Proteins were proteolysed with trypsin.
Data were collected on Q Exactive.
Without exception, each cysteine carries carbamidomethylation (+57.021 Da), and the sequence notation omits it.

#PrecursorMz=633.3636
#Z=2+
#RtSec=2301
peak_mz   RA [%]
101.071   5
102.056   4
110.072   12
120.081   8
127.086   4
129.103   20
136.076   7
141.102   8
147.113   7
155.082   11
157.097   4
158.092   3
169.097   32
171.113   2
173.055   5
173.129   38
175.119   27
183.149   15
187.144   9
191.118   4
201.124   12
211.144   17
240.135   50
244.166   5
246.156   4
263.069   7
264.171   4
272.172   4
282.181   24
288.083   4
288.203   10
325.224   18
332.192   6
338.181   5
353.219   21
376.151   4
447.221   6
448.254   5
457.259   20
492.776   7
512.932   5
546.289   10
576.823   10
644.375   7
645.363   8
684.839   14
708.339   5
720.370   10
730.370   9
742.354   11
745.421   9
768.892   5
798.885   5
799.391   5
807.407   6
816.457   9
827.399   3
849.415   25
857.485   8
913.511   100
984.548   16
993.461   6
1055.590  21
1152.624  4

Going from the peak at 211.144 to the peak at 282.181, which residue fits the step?
The spacing comes out at 71.037. That corresponds to alanine (A), residue mass 71.037.

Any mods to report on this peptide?
No, nothing to report.

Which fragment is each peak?
m/z 175.119: y1
m/z 246.156: y2
m/z 644.375: y6
m/z 745.421: y7
m/z 816.457: y8
m/z 913.511: y9
m/z 457.259: y9^2
m/z 984.548: y10
m/z 492.776: y10^2
m/z 1055.590: y11
m/z 576.823: y12^2
m/z 211.144: b2
m/z 282.181: b3
m/z 353.219: b4
m/z 158.092: y1-NH3
m/z 448.254: y9-H2O^2
m/z 264.171: b3-H2O
m/z 183.149: a2
m/z 325.224: a4
m/z 141.102: int(PA-CO)
m/z 169.097: int(PA)
m/z 171.113: int(VA)
m/z 240.135: int(PAA)
m/z 102.056: imm(E)

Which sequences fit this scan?
LPAAPATGELVAR
Match probability: 99%
Runners-up: none

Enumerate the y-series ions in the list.
y1, y2, y6, y7, y8, y9, y10, y11 and y12.